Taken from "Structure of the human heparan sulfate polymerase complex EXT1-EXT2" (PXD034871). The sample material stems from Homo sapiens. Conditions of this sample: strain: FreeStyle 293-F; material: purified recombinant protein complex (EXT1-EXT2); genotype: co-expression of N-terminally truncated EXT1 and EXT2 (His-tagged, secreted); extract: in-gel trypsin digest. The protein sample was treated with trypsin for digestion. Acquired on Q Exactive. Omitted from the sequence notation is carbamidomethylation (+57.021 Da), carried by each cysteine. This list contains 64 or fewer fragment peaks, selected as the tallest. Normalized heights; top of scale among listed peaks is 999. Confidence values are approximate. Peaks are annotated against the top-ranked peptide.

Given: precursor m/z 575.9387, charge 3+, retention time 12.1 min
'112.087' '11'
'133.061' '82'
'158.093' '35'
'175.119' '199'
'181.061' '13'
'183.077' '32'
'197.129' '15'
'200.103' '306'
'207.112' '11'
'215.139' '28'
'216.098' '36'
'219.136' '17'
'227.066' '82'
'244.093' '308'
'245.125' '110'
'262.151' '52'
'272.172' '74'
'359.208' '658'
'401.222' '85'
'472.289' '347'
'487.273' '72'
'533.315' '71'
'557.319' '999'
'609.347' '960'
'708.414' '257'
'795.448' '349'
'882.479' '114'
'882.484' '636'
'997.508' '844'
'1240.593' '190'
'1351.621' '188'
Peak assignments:
175.119  y(1)+
272.172  y(2)+
359.208  y(3)+
472.289  y(4)+
609.347  y(5)+
708.414  y(6)+
795.448  y(7)+
882.479  y(8)+
997.508  y(9)+
1240.593  y(11)+
244.093  b(2)+
158.093  y(1)-NH3+
1351.621  y(12)-H2O+
227.066  b(2)-NH3+
216.098  a(2)+
112.087  imm R-NH3
Matches: {"DQLENEDSSVHISPR": "99%"}
Monoisotopic mass: 1724.7966 Da
Error: -1.3 ppm
Share of listed intensity explained: 65%
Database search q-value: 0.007
From protein: Exostosin-1 (EXT1, Q16394)
Taxon: Homo sapiens
Observed mass: 1724.794 Da
Specificity: one end was not made by the enzyme